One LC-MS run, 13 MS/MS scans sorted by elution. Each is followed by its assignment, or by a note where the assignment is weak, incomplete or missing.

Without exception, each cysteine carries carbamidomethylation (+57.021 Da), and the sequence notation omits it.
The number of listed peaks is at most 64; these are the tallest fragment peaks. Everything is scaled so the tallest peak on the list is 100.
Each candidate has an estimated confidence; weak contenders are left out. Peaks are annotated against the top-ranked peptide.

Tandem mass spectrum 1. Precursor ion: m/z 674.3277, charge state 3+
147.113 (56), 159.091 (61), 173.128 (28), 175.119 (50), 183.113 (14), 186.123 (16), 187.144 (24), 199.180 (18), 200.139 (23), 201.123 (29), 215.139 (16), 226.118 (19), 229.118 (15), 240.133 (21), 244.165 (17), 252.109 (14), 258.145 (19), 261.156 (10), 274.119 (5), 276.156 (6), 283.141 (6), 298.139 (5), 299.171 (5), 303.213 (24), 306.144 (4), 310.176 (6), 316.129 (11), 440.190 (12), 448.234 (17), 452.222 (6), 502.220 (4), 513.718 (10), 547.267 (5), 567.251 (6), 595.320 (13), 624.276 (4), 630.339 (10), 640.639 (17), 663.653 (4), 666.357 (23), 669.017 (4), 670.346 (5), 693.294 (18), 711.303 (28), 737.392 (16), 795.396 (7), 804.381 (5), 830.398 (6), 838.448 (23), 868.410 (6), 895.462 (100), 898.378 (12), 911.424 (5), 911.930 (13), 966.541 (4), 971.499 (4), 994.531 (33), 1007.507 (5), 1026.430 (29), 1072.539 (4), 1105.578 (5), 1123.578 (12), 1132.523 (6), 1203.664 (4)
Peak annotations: 159.091 (immonium W); 173.128 (int TV-CO); 175.119 (y1); 183.113 (int TV-H2O); 201.123 (int TV); 229.118 (int EV); 240.133 (int EK-H2O); 252.109 (b2); 258.145 (int EK); 274.119 (int SW); 303.213 (y2); 306.144 (int AAY); 316.129 (int WE); 440.190 (b8-H2O++); 448.234 (y8++); 452.222 (b4); 513.718 (b9++); 567.251 (b5); 595.320 (y4); 624.276 (b6); 666.357 (y5); 693.294 (b7-H2O); 711.303 (b7); 737.392 (y6); 838.448 (y7); 895.462 (y8); 994.531 (y9); 1026.430 (b9); 1123.578 (y10)
Leading candidate: HNTVDGSWEVGTAAYEKR selected as M+1 (0.99)
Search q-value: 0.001
Precursor neutral mass: 2019.961 Da (M+1 peak)
Stretches of unproven order: H1-N2, T3-V4, Y15-E16

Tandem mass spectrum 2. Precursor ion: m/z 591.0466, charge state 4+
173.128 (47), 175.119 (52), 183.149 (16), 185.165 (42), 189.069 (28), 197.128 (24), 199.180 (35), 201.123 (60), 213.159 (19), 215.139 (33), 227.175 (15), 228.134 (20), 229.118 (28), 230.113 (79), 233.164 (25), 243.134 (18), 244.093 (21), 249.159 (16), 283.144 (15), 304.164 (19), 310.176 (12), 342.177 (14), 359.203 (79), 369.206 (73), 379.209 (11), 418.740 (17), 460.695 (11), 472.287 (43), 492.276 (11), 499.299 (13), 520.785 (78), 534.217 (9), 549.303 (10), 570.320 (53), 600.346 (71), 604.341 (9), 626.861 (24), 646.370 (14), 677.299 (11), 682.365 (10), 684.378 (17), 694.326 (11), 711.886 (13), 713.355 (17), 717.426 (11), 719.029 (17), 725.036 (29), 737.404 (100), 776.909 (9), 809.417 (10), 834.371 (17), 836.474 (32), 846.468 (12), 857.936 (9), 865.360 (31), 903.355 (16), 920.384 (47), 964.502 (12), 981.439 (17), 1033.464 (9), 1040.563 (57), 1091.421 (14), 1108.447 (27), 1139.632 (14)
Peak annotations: 175.119 (y1); 185.165 (int LV-CO); 189.069 (b2); 201.123 (int DL-CO); 213.159 (int LV); 228.134 (y4-NH3++); 229.118 (int DL); 244.093 (int QD); 304.164 (int VGF); 342.177 (y3-NH3); 359.203 (y3); 369.206 (y6++); 379.209 (int HQI); 418.740 (y7++); 472.287 (y4); 492.276 (y8++); 520.785 (y9++); 570.320 (y10++); 600.346 (y5); 626.861 (y11++); 684.378 (y12++); 737.404 (y6); 836.474 (y7); 865.360 (b8); 1040.563 (y9); 1091.421 (b10-NH3); 1108.447 (b10); 1139.632 (y10)
Leading candidate: GMGFRDSNQDLVGFVHQIPSR selected as M+1 (0.99)
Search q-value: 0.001
Precursor neutral mass: 2360.157 Da (M+1 peak)
Stretches of unproven order: G1-M2, G3-N8, P19-S20

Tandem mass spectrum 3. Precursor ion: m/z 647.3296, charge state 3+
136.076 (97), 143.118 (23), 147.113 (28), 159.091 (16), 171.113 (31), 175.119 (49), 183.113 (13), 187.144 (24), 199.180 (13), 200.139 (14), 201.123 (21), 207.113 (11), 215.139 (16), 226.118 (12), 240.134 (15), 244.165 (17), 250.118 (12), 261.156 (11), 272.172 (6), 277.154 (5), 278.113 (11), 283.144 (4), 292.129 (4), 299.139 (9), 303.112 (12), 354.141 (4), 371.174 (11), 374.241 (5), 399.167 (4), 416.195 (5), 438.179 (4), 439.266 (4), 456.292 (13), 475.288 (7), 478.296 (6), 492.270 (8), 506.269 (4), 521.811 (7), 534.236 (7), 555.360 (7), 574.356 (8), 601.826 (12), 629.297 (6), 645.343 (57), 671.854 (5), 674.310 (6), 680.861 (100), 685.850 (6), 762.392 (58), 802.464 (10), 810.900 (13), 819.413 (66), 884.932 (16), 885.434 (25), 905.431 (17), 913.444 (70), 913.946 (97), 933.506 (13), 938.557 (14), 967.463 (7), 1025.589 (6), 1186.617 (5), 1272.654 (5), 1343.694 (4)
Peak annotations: 136.076 (immonium Y); 143.118 (a2); 171.113 (b2); 175.119 (y1); 250.118 (int NY-CO); 278.113 (int NY); 303.112 (int GMN); 399.167 (b4-NH3); 416.195 (b4); 439.266 (y4-NH3); 456.292 (y4); 478.296 (y8++); 521.811 (y9++); 555.360 (y5); 601.826 (y10++); 645.343 (y11++); 671.854 (y12-H2O++); 680.861 (y12++); 762.392 (y13++); 810.900 (y14-NH3++); 819.413 (y14++); 884.932 (y15++); 885.434 (y15++ M+1); 913.444 (y16++); 913.946 (y16++ M+1); 938.557 (y8-NH3); 1025.589 (y9-NH3); 1272.654 (y11-NH3); 1343.694 (y12-NH3)
Leading candidate: IGMNYASCSPFRVPIAR selected as M+1 (0.99)
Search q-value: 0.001
Precursor neutral mass: 1938.967 Da (M+1 peak)
Stretches of unproven order: P10-R12, P14-A16

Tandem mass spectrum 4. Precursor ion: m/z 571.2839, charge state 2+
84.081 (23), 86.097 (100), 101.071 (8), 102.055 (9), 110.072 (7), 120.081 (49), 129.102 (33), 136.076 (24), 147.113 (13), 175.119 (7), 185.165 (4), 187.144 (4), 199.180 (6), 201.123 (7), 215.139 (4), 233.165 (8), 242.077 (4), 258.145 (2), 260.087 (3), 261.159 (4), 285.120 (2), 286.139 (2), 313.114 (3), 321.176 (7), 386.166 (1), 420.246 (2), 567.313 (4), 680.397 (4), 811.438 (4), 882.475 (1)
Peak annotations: 84.081 (immonium K-NH3); 86.097 (immonium L/I); 120.081 (immonium F); 129.102 (y1-H2O); 147.113 (y1); 233.165 (int LF-CO); 242.077 (b3-H2O); 260.087 (b3); 261.159 (int LF); 313.114 (b4-H2O); 321.176 (y3); 420.246 (y4); 567.313 (y5); 680.397 (y6); 811.438 (y7); 882.475 (y8)
Leading candidate: N[+0.9840]GSAMLFVSSK (0.95)
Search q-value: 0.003
Precursor neutral mass: 1140.553 Da
Stretches of unproven order: N1-S3

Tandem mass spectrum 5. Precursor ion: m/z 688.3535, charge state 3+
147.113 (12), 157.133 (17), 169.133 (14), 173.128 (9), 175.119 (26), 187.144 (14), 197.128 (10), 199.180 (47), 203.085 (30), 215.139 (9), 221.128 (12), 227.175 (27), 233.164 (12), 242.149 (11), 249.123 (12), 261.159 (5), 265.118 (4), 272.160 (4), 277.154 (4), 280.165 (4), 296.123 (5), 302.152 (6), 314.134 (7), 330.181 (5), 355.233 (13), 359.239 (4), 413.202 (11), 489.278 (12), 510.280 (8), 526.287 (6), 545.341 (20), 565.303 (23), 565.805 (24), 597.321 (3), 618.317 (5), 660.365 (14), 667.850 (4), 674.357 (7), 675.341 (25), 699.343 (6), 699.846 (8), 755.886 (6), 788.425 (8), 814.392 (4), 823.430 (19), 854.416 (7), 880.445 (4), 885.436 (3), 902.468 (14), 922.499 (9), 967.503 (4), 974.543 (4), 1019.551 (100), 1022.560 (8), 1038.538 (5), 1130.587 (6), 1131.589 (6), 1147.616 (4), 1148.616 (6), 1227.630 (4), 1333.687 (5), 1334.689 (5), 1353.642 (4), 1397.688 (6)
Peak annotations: 157.133 (a2); 175.119 (y1); 489.278 (y4); 597.321 (b6); 618.317 (y5); 675.341 (y6); 788.425 (y7); 885.436 (y8-NH3); 902.468 (y8); 1353.642 (y12)
Leading candidate: AIPSEVLSNSYNLGQ[+0.9840]SQVR (0.90)
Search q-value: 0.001
Precursor neutral mass: 2062.039 Da
Stretches of unproven order: A1-V6, S8-Y11, S16-V18

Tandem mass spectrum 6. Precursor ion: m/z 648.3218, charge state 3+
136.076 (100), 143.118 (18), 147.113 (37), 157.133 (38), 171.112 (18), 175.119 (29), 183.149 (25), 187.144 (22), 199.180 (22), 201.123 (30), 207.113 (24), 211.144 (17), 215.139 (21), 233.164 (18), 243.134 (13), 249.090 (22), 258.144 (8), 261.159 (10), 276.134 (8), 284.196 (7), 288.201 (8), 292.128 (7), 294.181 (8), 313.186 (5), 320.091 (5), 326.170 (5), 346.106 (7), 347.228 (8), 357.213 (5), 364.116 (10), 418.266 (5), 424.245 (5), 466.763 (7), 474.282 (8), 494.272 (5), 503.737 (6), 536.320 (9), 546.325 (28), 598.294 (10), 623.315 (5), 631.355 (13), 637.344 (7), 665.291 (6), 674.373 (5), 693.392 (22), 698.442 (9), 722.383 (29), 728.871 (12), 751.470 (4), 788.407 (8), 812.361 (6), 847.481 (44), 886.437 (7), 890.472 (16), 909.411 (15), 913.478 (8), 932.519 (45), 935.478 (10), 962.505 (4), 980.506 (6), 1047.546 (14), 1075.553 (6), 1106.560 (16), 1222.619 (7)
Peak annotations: 136.076 (immonium Y); 147.113 (y1); 201.123 (y2-NH3); 233.164 (a2); 261.159 (b2); 503.737 (y9++); 665.291 (y6); 788.407 (b6); 812.361 (y7); 909.411 (y8); 935.478 (b7)
Leading candidate: FLLHYNFPPFCTGEAK selected as M+2 (0.99)
Precursor neutral mass: 1941.944 Da (M+2 peak)
Stretches of unproven order: F1-L2, L3-N6, C11-A15

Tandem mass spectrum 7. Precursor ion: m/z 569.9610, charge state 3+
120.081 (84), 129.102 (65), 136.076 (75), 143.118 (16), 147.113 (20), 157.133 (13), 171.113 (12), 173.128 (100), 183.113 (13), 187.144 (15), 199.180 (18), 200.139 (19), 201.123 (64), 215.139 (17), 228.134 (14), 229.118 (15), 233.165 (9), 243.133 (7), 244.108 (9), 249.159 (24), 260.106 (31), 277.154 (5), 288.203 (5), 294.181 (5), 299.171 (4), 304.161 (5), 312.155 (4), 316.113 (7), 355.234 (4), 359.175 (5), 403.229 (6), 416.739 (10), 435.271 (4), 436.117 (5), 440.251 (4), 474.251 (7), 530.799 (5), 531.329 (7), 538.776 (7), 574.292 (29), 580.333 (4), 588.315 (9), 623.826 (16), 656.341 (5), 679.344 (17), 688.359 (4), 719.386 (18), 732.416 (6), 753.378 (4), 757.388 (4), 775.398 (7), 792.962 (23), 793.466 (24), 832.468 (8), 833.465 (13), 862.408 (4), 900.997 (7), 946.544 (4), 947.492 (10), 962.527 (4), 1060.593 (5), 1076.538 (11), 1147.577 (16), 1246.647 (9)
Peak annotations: 173.128 (a2); 183.113 (b2-H2O); 201.123 (b2); 299.171 (int QVA); 304.161 (y2); 316.113 (int AED); 359.175 (int MQV); 403.229 (y3); 416.739 (y7++); 474.251 (y8++); 531.329 (y4); 538.776 (y9++); 574.292 (y10++); 623.826 (y11++); 679.344 (y12-NH3++); 719.386 (y6); 753.378 (y13++); 832.468 (y7); 833.465 (y7 M+1); 947.492 (y8); 1076.538 (y9); 1147.577 (y10); 1246.647 (y11)
Leading candidate: SLMQVAEDLGMKVER selected as M+2 (0.99)
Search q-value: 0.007
Precursor neutral mass: 1706.861 Da (M+2 peak)
Stretches of unproven order: S1-L2, M3-Q4, G10-M11, E14-R15

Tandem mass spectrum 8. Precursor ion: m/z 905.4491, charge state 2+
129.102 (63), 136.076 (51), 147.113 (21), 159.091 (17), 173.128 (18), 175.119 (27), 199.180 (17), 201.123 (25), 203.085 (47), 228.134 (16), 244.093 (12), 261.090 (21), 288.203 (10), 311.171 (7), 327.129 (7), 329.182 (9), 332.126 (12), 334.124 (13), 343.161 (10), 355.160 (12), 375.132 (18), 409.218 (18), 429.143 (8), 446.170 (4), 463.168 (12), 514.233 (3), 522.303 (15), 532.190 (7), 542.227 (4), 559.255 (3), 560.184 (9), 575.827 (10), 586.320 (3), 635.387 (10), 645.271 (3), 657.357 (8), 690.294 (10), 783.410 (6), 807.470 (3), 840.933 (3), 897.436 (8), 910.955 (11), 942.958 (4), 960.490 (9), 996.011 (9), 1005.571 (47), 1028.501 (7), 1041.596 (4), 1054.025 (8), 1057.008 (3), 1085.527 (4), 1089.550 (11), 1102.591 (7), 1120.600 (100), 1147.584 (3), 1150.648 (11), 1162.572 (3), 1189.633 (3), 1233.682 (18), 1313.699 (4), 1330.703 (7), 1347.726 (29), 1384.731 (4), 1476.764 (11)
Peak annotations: no ion series assigned
Leading candidate: no confident match
Precursor neutral mass: 1808.884 Da

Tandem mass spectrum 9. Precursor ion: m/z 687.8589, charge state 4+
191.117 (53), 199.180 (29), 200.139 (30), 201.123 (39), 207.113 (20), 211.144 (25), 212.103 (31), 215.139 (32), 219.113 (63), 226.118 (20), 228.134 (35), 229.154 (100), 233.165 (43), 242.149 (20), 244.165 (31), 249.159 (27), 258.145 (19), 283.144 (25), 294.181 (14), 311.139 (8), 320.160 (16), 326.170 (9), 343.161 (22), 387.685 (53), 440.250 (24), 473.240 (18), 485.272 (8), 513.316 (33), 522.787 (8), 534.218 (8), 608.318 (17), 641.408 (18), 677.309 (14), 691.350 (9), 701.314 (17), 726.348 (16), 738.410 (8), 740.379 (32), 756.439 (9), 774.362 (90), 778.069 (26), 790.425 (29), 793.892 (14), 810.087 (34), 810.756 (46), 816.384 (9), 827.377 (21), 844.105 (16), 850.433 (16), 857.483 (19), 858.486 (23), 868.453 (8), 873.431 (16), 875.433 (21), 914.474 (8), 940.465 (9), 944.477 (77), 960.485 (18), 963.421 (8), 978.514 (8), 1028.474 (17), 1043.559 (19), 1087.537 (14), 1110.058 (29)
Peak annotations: 191.117 (a2); 219.113 (b2); 320.160 (b3); 513.316 (y5); 641.408 (y6); 756.439 (y7); 793.892 (y14++); 810.087 (y22+++); 850.433 (y15++); 857.483 (y8); 858.486 (y8 M+1); 914.474 (y16++); 978.514 (y18++); 1043.559 (y9)
Leading candidate: FATPIFDGAKLDDLAEWTDKAGLPR selected as M+1 (0.90)
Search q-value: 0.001
Precursor neutral mass: 2747.406 Da (M+1 peak)
Stretches of unproven order: F1-A2, P4-D7, G8-A9, D12-E16, A21-R25

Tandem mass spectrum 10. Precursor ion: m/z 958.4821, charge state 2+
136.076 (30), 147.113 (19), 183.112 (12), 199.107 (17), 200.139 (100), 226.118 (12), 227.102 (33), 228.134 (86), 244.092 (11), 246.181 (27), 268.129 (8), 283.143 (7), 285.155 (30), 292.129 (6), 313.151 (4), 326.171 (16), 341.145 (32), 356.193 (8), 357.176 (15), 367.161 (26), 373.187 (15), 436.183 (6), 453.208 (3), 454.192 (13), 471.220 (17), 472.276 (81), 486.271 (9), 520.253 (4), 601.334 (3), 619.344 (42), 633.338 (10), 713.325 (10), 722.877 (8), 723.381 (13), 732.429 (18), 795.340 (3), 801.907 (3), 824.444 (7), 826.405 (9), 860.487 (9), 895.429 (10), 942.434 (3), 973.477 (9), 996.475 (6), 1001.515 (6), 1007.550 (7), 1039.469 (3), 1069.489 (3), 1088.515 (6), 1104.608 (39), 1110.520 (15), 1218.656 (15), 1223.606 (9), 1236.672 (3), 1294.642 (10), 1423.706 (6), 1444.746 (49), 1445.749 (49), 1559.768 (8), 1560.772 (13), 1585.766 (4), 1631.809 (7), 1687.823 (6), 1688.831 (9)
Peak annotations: 147.113 (y1); 199.107 (int PE-CO); 200.139 (a2); 227.102 (int PE); 228.134 (b2); 244.092 (int EN); 246.181 (y2); 268.129 (b3-NH3); 285.155 (b3); 326.171 (int PEV); 341.145 (int PEN); 356.193 (b4); 357.176 (int LGAD); 373.187 (int PFQ); 453.208 (b5-H2O); 454.192 (b5-NH3); 471.220 (b5); 472.276 (y4); 486.271 (int PFQI); 601.334 (y5-H2O); 619.344 (y5); 633.338 (int PFQIF); 713.325 (int PENPFQ); 722.877 (y12++); 723.381 (y12++ M+1); 732.429 (y6); 860.487 (y7); 1007.550 (y8); 1104.608 (y9); 1218.656 (y10); 1444.746 (y12); 1445.749 (y12 M+1); 1559.768 (y13); 1560.772 (y13 M+1); 1687.823 (y15); 1688.831 (y15 M+1)
Leading candidate: NLGADPENPFQIFPEVK selected as M+1 (0.90)
Precursor neutral mass: 1914.950 Da (M+1 peak)
Stretches of unproven order: N1-L2, P6-E7, P14-E15

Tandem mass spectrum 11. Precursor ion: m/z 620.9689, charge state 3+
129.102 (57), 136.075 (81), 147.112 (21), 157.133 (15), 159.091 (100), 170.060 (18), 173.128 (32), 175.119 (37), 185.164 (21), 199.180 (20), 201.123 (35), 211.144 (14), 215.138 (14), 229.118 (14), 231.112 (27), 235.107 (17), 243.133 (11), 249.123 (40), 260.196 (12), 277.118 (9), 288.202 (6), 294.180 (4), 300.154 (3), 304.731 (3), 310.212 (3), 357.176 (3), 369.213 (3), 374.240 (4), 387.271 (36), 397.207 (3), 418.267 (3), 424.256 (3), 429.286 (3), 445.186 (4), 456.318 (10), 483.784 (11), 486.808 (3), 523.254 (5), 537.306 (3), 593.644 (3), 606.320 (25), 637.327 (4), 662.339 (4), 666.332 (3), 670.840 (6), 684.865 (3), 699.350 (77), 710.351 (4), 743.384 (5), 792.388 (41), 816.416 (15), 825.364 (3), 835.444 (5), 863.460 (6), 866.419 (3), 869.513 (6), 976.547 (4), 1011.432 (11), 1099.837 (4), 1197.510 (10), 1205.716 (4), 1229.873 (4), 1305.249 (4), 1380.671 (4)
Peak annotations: 136.075 (immonium Y); 159.091 (immonium W); 175.119 (y1); 201.123 (int DL-CO); 229.118 (int DL); 249.123 (a2); 277.118 (b2); 387.271 (y3); 445.186 (b3-H2O); 606.320 (y9++); 670.840 (y10++); 699.350 (y11++); 792.388 (y12++); 835.444 (y6); 1380.671 (y11-NH3)
Leading candidate: EFWGEGYRWFDLVR selected as M+1 (0.98)
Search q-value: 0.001
Precursor neutral mass: 1859.885 Da (M+1 peak)
Stretches of unproven order: E1-F2, G6-R8, W9-D11, L12-V13

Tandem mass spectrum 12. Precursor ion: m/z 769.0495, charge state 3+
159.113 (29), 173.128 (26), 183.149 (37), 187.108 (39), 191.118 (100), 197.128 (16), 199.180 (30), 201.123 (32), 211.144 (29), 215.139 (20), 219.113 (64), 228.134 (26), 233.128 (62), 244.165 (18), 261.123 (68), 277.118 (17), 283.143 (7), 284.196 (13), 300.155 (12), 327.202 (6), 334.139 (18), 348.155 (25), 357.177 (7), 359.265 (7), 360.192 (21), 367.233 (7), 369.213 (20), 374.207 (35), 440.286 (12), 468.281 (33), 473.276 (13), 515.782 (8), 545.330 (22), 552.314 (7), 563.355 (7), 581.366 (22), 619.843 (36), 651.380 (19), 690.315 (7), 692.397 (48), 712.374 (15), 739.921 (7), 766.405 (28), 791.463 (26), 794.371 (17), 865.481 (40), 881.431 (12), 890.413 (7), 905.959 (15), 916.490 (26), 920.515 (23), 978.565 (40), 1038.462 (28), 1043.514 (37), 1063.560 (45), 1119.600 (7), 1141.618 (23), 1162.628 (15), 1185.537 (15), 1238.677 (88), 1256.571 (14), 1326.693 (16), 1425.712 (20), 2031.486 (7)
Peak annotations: 191.118 (a2); 219.113 (b2); 300.155 (int GEL); 334.139 (int DFA); 348.155 (b3); 357.177 (int QEV); 359.265 (y3); 515.782 (y9-H2O++); 545.330 (y5); 692.397 (y6); 791.463 (y7); 920.515 (y8); 1038.462 (b9); 1043.514 (y18++); 1119.600 (y10); 1185.537 (b10); 1256.571 (b11)
Leading candidate: AFEFTNRGDFAQEVFGELVK selected as M+1 (0.99)
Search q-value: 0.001
Precursor neutral mass: 2304.127 Da (M+1 peak)
Stretches of unproven order: A1-F2, F4-D9, G16-E17, L18-K20

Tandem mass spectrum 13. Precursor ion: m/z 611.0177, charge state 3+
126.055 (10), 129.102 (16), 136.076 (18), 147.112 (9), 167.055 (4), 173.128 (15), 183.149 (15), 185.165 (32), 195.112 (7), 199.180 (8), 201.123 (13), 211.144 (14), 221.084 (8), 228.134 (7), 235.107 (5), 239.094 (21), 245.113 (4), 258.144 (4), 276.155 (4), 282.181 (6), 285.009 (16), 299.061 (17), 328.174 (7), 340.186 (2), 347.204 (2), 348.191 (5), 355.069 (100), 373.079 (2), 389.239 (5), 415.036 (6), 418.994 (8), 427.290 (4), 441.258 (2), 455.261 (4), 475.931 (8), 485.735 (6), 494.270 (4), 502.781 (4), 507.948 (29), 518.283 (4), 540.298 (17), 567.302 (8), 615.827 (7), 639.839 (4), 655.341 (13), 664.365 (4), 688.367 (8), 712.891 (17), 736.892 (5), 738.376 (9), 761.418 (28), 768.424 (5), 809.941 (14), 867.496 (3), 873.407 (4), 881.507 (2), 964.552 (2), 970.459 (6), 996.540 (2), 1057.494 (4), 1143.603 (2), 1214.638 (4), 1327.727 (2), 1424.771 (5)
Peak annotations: no ion series assigned
Leading candidate: no reliable match
Precursor neutral mass: 1830.031 Da

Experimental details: Proteolysis was carried out with trypsin. Acquisition instrument: Q Exactive HF.